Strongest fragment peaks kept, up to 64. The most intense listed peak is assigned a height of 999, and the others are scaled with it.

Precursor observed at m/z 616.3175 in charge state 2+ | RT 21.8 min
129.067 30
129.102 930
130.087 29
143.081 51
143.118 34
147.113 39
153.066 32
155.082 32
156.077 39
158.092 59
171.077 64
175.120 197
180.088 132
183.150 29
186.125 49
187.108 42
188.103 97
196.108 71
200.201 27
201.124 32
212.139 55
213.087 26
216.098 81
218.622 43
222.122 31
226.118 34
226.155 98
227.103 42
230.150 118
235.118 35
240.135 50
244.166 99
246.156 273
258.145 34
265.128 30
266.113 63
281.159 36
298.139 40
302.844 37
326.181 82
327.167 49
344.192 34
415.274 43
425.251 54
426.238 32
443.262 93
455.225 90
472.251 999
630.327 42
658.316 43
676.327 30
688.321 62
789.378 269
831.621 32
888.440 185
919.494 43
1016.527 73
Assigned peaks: [(175.120, "y1 +R"), (246.156, "y2 +A"), (472.251, "y4 +PE"), (688.321, "y6 +TD"), (789.378, "y7 +T"), (888.440, "y8 +V"), (1016.527, "y9 +K"), (216.098, "b2 +NT"), (344.192, "b3 +K"), (443.262, "b4 +V"), (158.092, "y1-NH3"), (455.225, "y4-NH3"), (326.181, "b3-H2O"), (327.167, "b3-NH3"), (425.251, "b4-H2O"), (426.238, "b4-NH3"), (188.103, "a2"), (201.124, "int VT"), (212.139, "int TK-H2O"), (213.087, "int DP"), (227.103, "int PE"), (230.150, "int TK"), (298.139, "int PEA")]
Call: NTKVTTDPEAR [99%]
Mods: none | Cleavages seen: 7 of 10 | Observed mass: 1230.620 Da | Residues whose order the peaks leave open: N1-T2, T6-D7, P8-E9

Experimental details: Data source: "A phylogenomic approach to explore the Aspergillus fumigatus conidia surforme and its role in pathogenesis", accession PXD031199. Sample details: material: conidial surface peptides (trypsin shaving); medium: potato dextrose agar. Peptides were produced with trypsin as the protease. Acquisition instrument: Q Exactive HF.